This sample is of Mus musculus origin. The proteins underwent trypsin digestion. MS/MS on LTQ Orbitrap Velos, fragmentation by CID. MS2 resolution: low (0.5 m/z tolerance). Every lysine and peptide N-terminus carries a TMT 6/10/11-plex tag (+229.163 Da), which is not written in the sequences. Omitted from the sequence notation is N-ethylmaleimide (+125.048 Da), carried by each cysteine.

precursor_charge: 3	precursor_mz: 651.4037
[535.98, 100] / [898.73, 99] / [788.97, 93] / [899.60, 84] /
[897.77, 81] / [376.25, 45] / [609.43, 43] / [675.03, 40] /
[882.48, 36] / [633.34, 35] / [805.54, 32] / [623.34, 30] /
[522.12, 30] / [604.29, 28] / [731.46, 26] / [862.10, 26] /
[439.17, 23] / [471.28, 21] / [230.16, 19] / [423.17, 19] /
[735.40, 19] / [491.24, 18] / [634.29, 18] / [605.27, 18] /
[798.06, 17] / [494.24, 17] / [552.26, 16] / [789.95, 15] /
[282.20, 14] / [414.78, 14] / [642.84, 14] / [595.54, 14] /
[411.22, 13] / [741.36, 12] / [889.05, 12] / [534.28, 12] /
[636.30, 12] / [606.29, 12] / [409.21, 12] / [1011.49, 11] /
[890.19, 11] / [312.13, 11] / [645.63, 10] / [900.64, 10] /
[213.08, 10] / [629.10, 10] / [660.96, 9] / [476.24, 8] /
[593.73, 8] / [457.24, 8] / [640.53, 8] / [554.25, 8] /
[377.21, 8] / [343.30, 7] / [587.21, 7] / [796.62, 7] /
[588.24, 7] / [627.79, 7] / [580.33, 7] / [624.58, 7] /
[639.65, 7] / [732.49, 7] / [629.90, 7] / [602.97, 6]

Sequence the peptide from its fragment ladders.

A neutral mass of 1951.189 Da follows from the precursor at m/z 651.4037 with charge 3+.

The y ladder begins at 19.018 (water plus a proton) and is read from the C-terminus:
y1 376.25: +357.23 = K(+229.16)
y2 491.24: +114.99 = D
y3 604.29: +113.05 = L/I
y4 735.40: +131.11 = M
y5 882.48: +147.08 = F
y6 1011.49: +129.01 = E
From: last y ion; to: whole peptide (MH+); difference: 940.71 = a stretch of undetermined residues

b fragments, read from the N-terminus, starting with one proton (1.007):
b1 343.30: +342.29 = L/I with the terminal +229.16
b2 471.28: +127.98 = Q

Across the two ladders, b 471.28 to the complement of y 1011.49: 470.43 = a gap that may be K(+229.16) + L/I (this step gives no order)

Together the steps give LQ{470.43}EFMLDK, with each open stretch written as its mass. Read L as L or I.

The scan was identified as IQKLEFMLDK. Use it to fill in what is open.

Gap 470.43 -> K(+229.16)L (470.342)
Calculated mass 1951.178 Da; observed 1951.189 Da.

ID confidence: 99%
Fragment assignments:
535.98  b5 2+
788.97  b9 2+
376.25  y1
609.43  b6 2+
675.03  b7 2+
882.48  y5
805.54  y9 2+
604.29  y3
731.46  b8 2+
471.28  b2
735.40  y4
491.24  y2
414.78  b3 2+
741.36  y8 2+
1011.49  y6
645.63  precursor-H2O 3+
377.21  y1 iso1
343.30  b1
796.62  y9-H2O 2+